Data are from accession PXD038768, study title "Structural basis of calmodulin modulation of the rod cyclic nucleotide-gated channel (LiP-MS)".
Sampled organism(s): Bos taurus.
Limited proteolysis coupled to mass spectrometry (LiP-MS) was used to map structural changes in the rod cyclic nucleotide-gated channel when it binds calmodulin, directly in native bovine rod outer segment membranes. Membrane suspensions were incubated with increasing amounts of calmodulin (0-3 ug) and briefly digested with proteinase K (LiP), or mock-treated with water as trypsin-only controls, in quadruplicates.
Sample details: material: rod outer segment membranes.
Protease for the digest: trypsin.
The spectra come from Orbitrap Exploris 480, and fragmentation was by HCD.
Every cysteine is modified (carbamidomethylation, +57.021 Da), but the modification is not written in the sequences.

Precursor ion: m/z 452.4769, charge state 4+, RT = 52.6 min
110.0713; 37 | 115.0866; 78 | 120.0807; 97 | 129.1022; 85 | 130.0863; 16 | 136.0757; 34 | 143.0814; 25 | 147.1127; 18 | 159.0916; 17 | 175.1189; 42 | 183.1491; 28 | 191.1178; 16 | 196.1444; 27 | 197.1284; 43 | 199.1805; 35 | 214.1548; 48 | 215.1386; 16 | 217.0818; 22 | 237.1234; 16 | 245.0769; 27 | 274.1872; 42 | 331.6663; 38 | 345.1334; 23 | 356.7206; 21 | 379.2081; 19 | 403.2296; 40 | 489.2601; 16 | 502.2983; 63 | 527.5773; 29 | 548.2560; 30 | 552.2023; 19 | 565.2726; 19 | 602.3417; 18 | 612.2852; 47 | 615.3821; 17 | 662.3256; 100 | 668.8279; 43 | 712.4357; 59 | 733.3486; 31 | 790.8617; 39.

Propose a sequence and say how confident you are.
LLDELQLRHHCCGR, 0.99

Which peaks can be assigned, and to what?
y1 (175.1189), y4 (552.2023), y5²⁺ (345.1334), y8²⁺ (548.2560), y9²⁺ (612.2852), y10²⁺ (668.8279), y11²⁺ (733.3486), y12²⁺ (790.8617), y12³⁺ (527.5773), y13³⁺ (565.2726), a2 (199.1805), imm. H (110.0713)
Likely co-fragmented peptide: AAFSKDESKEPIVEVR, 4+, precursor 451.99. Ions: b2 (143.0814), y2 (274.1872), y3 (403.2296), y4 (502.2983), y5 (615.3821), y6 (712.4357)